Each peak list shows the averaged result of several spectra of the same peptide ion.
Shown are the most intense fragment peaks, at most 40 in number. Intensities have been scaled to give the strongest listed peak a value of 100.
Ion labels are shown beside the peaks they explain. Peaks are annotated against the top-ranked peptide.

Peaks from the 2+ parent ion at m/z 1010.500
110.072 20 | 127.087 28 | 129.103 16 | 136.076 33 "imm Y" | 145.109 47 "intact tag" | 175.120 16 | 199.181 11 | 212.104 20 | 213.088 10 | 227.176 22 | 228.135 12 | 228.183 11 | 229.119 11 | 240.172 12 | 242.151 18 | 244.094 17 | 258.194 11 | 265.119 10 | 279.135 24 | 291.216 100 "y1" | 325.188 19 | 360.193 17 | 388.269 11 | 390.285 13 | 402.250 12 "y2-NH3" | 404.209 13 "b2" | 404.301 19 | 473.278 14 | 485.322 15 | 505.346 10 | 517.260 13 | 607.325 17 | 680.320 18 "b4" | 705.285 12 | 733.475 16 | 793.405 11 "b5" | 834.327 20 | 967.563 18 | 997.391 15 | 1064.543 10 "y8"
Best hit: (+144.10)-MQFELYSDLNSEQK(+144.10)
Confidence: 90%
Alternative assignments: n/a
Modified residues: an iTRAQ 4-plex tag on the N-terminus and an iTRAQ 4-plex tag on K14 | Molecular formula: C83[13C]6H138N20[15N]2O29S | Backbone bonds with an ion: 5 of 13 | Residues whose order the peaks leave open: M1-Q2, F3-E4, S7-Q13

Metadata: Sample from Plasmodium falciparum. Fragmentation by HCD.